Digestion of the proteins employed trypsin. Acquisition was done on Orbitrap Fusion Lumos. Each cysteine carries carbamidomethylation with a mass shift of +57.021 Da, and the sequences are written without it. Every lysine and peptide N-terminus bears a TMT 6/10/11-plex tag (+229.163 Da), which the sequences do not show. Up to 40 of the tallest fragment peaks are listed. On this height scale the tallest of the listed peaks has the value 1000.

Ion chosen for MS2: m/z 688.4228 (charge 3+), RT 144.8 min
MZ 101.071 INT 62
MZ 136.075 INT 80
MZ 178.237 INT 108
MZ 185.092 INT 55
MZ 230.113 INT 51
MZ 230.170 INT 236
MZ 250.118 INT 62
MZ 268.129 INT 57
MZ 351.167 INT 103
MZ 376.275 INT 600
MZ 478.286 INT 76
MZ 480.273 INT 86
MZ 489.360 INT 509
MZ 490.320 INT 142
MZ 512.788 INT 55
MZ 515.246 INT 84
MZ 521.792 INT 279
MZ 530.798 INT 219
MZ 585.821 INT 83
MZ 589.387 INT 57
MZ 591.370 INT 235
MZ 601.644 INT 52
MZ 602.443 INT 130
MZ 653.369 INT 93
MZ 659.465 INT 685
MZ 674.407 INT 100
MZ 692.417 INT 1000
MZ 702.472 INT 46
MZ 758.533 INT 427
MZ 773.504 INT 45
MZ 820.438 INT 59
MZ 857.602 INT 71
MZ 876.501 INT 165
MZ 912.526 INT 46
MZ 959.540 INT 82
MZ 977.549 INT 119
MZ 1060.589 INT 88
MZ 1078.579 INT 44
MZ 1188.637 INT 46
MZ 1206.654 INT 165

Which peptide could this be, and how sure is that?
FTITPSTTQVVGILK (confident, 99%)

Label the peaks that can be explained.
376.275 = y1; 489.360 = y2; 602.443 = y3; 659.465 = y4; 758.533 = y5; 857.602 = y6; 478.286 = b2; 591.370 = b3; 692.417 = b4; 876.501 = b6; 977.549 = b7; 1206.654 = b9; 674.407 = b4-H2O; 959.540 = b7-H2O; 1060.589 = b8-H2O; 1188.637 = b9-H2O; 185.092 = internal-PS; 230.113 = internal-TQ; 515.246 = internal-PSTTQ; 101.071 = imm Q; 230.170 = tag ion